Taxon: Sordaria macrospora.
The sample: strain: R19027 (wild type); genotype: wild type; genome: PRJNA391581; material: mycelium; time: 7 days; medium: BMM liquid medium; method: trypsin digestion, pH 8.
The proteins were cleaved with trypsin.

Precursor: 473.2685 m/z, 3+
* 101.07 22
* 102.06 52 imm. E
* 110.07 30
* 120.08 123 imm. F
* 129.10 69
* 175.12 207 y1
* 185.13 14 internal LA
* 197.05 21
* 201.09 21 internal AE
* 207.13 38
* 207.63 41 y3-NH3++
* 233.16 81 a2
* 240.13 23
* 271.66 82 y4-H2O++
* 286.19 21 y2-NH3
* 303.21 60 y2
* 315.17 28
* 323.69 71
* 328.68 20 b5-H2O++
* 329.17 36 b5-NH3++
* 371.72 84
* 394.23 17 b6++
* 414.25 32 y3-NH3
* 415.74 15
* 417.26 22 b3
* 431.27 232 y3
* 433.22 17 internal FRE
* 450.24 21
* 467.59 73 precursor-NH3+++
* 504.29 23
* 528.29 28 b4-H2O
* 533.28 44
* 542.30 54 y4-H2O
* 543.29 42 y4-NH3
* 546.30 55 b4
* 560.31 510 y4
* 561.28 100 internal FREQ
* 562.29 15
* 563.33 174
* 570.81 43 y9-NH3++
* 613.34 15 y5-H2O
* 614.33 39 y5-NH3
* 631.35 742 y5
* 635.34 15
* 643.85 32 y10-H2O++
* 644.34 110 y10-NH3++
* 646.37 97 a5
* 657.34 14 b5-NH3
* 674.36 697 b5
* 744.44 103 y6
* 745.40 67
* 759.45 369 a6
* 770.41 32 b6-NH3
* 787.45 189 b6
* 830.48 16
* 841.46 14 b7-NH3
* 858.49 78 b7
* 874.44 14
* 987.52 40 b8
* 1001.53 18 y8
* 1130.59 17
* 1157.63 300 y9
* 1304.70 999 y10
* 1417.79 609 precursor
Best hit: LFREQLAEQKR 99%
PTMs: none
Molecular formula: C62H104N20O18
Monoisotopic mass: 1416.7837 Da
Precursor mass error: -0.1 ppm
Bond coverage: 10 of 10
Observed mass: 1416.784 Da